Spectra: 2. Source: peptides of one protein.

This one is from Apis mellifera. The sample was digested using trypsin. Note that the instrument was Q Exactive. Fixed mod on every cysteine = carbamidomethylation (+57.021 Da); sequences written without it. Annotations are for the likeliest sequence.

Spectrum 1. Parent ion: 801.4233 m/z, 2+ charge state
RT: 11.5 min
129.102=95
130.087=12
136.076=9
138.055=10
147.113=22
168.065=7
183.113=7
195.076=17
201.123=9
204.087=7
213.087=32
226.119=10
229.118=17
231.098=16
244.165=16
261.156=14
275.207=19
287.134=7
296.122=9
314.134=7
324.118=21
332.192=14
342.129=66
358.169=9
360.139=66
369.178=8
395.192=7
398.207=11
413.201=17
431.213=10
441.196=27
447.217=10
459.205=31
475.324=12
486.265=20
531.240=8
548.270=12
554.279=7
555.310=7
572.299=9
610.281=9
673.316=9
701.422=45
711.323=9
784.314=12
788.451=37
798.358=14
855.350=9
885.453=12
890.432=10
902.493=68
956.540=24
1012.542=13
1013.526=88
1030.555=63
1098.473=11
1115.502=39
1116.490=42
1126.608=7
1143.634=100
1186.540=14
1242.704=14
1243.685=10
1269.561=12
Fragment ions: 147.113 y1 +K, 275.207 y2 +K, 475.324 y4 +TV, 701.422 y6 +PE, 788.451 y7 +S, 902.493 y8 +N, 1030.555 y9 +Q, 1143.634 y10 +I, 1242.704 y11 +V, 231.098 b2 +ET, 360.139 b3 +E, 459.205 b4 +V, 572.299 b5 +I, 129.102 y1-H2O, 130.087 y1-NH3, 1012.542 y9-H2O, 1013.526 y9-NH3, 1126.608 y10-NH3, 213.087 b2-H2O, 342.129 b3-H2O, 441.196 b4-H2O, 554.279 b5-H2O, 431.213 a4, 183.113 internal TV-H2O, 201.123 internal TV, 229.118 internal EV, 296.122 internal SPE-H2O, 314.134 internal SPE, 555.310 internal PETVK
Proposed peptide: ETEVIQNSPETVKK
Conf.: secure
Likely co-fragmented peptide: KTGQAPGYSYTDANK, charge 2, m/z 800.88; its peaks: 261.156 y2, 332.192 y3, 447.217 y4, 486.265 b5, 548.270 y5, 798.358 y7, 890.432 b9, 1115.502 y10, 1186.540 y11

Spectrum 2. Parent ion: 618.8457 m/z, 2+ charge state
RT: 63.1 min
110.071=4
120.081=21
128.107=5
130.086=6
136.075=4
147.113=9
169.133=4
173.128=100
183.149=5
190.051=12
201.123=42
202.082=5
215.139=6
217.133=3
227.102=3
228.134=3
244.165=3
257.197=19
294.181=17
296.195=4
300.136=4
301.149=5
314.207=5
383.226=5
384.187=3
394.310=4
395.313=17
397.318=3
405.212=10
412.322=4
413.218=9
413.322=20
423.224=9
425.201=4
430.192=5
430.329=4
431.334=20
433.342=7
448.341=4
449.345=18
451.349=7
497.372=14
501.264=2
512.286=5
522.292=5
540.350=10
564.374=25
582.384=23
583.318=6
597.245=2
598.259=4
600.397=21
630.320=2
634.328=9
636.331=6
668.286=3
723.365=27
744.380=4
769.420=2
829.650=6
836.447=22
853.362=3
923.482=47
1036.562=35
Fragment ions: 147.113 y1 +K, 294.181 y2 +F, 423.224 y3 +E, 522.292 y4 +V, 636.331 y5 +N, 723.365 y6 +S, 836.447 y7 +L, 923.482 y8 +S, 1036.562 y9 +L, 201.123 b2 +SI, 314.207 b3 +L, 130.086 y1-NH3, 405.212 y3-H2O, 296.195 b3-H2O, 383.226 b4-H2O, 173.128 a2, 202.082 internal SN, 301.149 internal SNV, 430.192 internal SNVE, 120.081 F immonium
Proposed peptide: SILSLSNVEFK
Conf.: secure
Likely co-fragmented peptide: KQGLLPLTFANAGDYDK, charge 3, m/z 617.66; its peaks: 425.201 y3, 540.350 b5, 668.286 y6, 853.362 y8

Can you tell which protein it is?
Glycerol-3-phosphate phosphatase (410071, A0A7M7R7R6).

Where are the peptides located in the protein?
SILSLSNVEFK (5-15), ETEVIQNSPETVKK (35-48).

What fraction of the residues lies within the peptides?
The peptides include 25 of the 307 residues of the protein (8%).